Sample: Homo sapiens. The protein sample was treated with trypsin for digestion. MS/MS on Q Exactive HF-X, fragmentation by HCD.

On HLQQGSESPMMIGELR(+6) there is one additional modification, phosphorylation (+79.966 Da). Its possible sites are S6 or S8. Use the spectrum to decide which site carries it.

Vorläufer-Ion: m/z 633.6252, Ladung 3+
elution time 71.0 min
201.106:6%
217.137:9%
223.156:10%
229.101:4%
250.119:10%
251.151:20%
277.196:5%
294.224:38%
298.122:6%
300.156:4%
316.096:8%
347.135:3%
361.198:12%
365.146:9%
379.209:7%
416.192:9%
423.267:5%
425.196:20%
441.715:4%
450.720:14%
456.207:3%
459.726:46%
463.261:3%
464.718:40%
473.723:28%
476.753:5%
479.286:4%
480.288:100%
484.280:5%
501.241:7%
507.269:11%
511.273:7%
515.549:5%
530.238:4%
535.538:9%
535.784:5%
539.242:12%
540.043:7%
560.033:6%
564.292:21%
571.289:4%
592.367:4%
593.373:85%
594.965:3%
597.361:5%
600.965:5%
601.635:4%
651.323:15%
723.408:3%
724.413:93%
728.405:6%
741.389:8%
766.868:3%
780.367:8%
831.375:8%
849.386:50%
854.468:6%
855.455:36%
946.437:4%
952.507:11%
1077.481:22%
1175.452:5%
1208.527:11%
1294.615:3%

The site is S8, that is, HLQQGSES(ph)PMMIGELR(+6). The site that agrees with b6 at 651.323 and b7 at 780.367 is S8 and not S6.

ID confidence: 0.99
Ion assignments:
mz,ion
201.106,internal PM-28
223.156,a2
229.101,internal PM
251.151,b2
277.196,y2-17
294.224,y2
300.156,internal IGE
361.198,b3-18
379.209,b3
423.267,y3
425.196,b8-98^2
463.261,y4-17
473.723,b9-98^2
476.753,y8^2
480.288,y4
507.269,b4
511.273,y9-98^2
539.242,b10-98^2
564.292,b5
593.373,y5
600.965,p-98^3
651.323,b6
724.413,y6
780.367,b7
849.386,b8-98
855.455,y7
946.437,b9-98
952.507,y8
1077.481,b10-98
1175.452,b10
1208.527,b11-98
1294.615,y12-98